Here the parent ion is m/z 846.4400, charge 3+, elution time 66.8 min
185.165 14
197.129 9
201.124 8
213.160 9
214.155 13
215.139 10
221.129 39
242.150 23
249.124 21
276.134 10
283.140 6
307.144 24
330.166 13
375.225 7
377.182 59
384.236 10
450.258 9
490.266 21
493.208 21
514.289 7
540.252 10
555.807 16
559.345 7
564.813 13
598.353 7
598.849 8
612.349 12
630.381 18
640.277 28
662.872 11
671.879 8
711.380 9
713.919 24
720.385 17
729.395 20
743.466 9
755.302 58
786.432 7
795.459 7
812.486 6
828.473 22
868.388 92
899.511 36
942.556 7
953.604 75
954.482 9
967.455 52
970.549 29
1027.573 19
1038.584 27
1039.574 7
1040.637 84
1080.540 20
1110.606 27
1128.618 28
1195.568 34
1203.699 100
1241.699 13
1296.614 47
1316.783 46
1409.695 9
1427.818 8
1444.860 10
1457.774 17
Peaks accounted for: 185.165 internal LV-CO | 197.129 internal TL-H2O | 201.124 internal TV | 213.160 internal LV | 215.139 internal TL | 242.150 internal VAA | 307.144 y2 | 330.166 internal LTD | 384.236 b3 | 450.258 b8++ | 493.208 y4 | 514.289 b10++ | 555.807 b11-H2O++ | 564.813 b11++ | 612.349 b12-H2O++ | 640.277 y5 | 662.872 b13-H2O++ | 671.879 b13++ | 720.385 b14-H2O++ | 755.302 y6 | 828.473 b7 | 868.388 y7 | 899.511 b8 | 942.556 a9 | 967.455 y8 | 970.549 b9 | 1027.573 b10 | 1080.540 y9 | 1110.606 b11-H2O | 1128.618 b11 | 1195.568 y10 | 1241.699 b12 | 1296.614 y11 | 1409.695 y12 | 1457.774 b14
Call: INRPFTVAAGTLTDLVLDFDAC[+57.0215]K, secure
Elemental formula: C113H181N29O35S; Theoretical neutral mass: 2536.2996 Da; Cleavages seen: 15 of 22; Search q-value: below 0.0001
Apparently also in the isolation window: TFQLYSPLIAAIEVK, charge 2, m/z 846.98; its peaks: 249.124 b2 | 375.225 y3 | 377.182 b3 | 490.266 b4 | 559.345 y5 | 630.381 y6 | 743.466 y7 | 953.604 y9 | 1040.637 y10 | 1203.699 y11 | 1316.783 y12

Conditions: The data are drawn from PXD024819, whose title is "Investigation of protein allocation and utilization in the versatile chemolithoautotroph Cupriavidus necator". Sample origin: Cupriavidus necator H16. Experimental condition: strain: H16 (DSM 428); genome: GCA_000009285.2; material: whole cells; setting: chemostat steady state; medium: minimal medium, ammonium limitation (fructose carbon source); dilution rate: 0.25 per hour. The proteins had been digested by trypsin. MS2 spectra: HCD, acquired on Q Exactive HF.